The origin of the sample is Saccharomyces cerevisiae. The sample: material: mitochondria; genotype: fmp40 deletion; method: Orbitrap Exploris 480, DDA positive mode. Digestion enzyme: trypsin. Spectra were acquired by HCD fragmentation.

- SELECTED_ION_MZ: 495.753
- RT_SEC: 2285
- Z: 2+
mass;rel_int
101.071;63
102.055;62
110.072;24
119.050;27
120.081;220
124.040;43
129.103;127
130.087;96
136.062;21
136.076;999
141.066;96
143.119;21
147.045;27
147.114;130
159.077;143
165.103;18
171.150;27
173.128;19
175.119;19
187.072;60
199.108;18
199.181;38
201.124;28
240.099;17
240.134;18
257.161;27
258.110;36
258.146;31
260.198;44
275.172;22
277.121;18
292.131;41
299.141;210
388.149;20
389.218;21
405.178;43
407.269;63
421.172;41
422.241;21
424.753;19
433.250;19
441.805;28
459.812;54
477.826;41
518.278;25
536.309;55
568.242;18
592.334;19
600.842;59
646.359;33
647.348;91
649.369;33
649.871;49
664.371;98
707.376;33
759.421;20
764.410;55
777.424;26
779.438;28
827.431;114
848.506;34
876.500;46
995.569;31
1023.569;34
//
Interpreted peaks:
y1 +K 147.114
y2 +L 260.198
y3 +F 407.269
y4 +E 536.309
y5 +Q 664.371
y6 +Y 827.431
y1-H2O 129.103
y1-NH3 130.087
y5-H2O 646.359
y5-NH3 647.348
a2 299.141
QE-H2O internal 240.099
QE internal 258.110
EF internal 277.121
YQ internal 292.131
QEF internal 405.178
YQE internal 421.172
YQEF internal 568.242
Q immonium 101.071
E immonium 102.055
F immonium 120.081
Y immonium 136.076
Peptide call: YYQEFLK
Estimated probability: 0.99
PTMs: none; Chemical formula: C49H67N9O13; Monoisotopic mass: 989.4858 Da; Cleavages seen: 6 of 6; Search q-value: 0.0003; Species: Saccharomyces cerevisiae; Neutral mass: 989.491 Da; Residues the ladder does not order: none